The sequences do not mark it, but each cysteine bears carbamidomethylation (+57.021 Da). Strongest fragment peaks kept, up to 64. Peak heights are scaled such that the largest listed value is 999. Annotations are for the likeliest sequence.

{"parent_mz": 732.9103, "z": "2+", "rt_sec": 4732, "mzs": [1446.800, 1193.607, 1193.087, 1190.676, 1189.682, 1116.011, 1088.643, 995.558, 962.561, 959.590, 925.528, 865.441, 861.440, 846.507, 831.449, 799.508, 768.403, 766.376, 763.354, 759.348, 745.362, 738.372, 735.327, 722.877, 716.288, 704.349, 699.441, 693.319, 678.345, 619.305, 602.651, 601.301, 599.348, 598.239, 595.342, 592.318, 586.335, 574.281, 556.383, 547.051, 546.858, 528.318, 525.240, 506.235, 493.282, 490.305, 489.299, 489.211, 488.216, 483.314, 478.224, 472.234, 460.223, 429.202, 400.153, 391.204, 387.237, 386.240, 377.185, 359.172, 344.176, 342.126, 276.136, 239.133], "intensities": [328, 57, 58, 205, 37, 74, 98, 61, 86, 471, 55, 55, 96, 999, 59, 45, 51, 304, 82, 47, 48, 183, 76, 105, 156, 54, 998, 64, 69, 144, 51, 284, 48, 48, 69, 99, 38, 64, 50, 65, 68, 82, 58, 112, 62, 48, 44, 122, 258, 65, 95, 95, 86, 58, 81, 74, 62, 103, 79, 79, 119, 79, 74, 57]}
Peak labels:
  276.136 b3
  359.172 b4-H2O
  377.185 b4
  488.216 b5-H2O
  489.299 y5
  586.335 y11-H2O(2+)
  595.342 y11(2+)
  601.301 b6-H2O
  619.305 b6
  699.441 y7
  766.376 b7
  846.507 y8
  959.590 y9
  1088.643 y10
  1189.682 y11
ID: GFATEIFPIGALTK, 0.90
PTMs: none
Elemental formula: C70H109N15O19
Monoisotopic mass: 1463.8024 Da
Precursor mass error: +2.5 ppm
Bond coverage: 6 of 13
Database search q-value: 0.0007
Source protein: Dihydroorotase (SAMN05444388_105193, A0A1M5P0L5)
Residues: 115-128
Measured neutral mass: 1463.806 Da

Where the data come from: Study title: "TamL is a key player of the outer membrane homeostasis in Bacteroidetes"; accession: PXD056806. This sample is of Flavobacterium johnsoniae origin. Digestion: trypsin. Analysis was carried out on timsTOF Pro.